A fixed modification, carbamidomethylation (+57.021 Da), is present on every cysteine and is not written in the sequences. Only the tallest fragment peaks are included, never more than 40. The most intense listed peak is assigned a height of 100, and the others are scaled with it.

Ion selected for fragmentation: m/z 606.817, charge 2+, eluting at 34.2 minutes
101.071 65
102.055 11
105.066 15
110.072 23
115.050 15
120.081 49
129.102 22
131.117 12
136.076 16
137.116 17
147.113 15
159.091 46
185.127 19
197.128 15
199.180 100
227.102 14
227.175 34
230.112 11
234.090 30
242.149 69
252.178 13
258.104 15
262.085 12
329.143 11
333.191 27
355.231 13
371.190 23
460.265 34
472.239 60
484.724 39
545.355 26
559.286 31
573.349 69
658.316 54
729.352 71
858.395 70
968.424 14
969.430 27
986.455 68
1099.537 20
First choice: ILQEAWTEGR[Label:13C(6)15N(4)] (prob. 99%)
Elemental formula: C47[13C]6H83N11[15N]4O17
Calculated mass: 1211.6174 Da
Explained intensity: 62%
Bond coverage: 9 of 9
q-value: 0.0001
From protein: Translation initiation factor eIF2B subunit delta (EIF2B4, Q9UI10)
Residues: 345-354
Taxon: Homo sapiens
Peak annotations: 101.071 [immonium Q] | 102.055 [immonium E] | 159.091 [immonium W] | 185.127 [y1+] | 199.180 [a2+] | 227.175 [b2+] | 242.149 [y2+] | 329.143 [int QEA] | 355.231 [b3+] | 371.190 [y3+] | 472.239 [y4+] | 484.724 [y8-H2O++] | 658.316 [y5+] | 729.352 [y6+] | 858.395 [y7+] | 969.430 [y8-NH3+] | 986.455 [y8+] | 1099.537 [y9+]

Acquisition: Sample species: Homo sapiens. Experimental condition: strain: HEK293T; material: nuclear extract pull-down; extract: mononucleosome pull-down, in-gel digest; bait: H2AK119ub1 mononucleosome and unmodified H2A mononucleosome mixed. The proteins underwent trypsin digestion. The peptide ions were fragmented by HCD; the mass spectrometer was Q Exactive.